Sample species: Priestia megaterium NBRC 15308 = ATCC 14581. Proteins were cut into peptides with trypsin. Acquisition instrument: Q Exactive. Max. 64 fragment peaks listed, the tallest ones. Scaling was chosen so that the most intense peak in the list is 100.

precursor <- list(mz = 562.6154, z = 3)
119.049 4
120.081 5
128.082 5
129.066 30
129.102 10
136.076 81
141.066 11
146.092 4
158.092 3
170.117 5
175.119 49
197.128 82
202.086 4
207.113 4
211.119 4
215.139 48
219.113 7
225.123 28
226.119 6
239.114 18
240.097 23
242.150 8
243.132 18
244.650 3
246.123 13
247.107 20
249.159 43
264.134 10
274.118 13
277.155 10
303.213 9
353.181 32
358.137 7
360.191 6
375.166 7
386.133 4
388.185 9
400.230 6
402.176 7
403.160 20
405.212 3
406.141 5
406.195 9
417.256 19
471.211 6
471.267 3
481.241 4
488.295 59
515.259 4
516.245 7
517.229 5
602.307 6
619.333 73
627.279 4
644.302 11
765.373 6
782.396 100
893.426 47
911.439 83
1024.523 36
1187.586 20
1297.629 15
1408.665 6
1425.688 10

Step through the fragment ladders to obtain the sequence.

For the precursor at m/z 562.6154 in charge state 3+, the neutral mass is 1684.824 Da.

y series, reading in from the C-terminus, initial value water plus a proton (19.018):
y1 175.119: +156.101 = R
y2 303.213: +128.094 = K
y3 417.256: +114.043 = N
y4 488.295: +71.039 = A
y5 619.333: +131.038 = M
y6 782.396: +163.063 = Y
y7 911.439: +129.043 = E
y8 1024.523: +113.084 = L/I
y9 1187.586: +163.063 = Y
Subtract the last y ion from the whole peptide (MH+): 498.25 = residues left unassigned

These steps get as far as (498.25 Da)YLEYMANKR, leaving the gaps open. Read L as L or I.

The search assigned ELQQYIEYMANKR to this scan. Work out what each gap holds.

ELQQ accounts for the 498.25 gap (calc. 498.244).
The peptide's calculated mass is 1684.824 Da.

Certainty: 0.99
Annotated peaks: y1 = 175.119, y2 = 303.213, y3 = 417.256, y4 = 488.295, y4^2+ = 244.650, y5 = 619.333, y6 = 782.396, y7 = 911.439, y8 = 1024.523, y9 = 1187.586, b2 = 243.132, y1-NH3 = 158.092, y3-NH3 = 400.230, y4-NH3 = 471.267, y5-NH3 = 602.307, y6-NH3 = 765.373, y7-H2O = 893.426, y10-H2O = 1297.629, y11-H2O = 1425.688, b2-H2O = 225.123, b3-H2O = 353.181, b4-H2O = 481.241, b5-H2O = 644.302, a2 = 215.139, int(LQ) = 242.150, int(YI-CO) = 249.159, int(YI) = 277.155, int(YIE-H2O) = 388.185, int(QYI) = 405.212, int(YIE) = 406.195, immonium Y = 136.076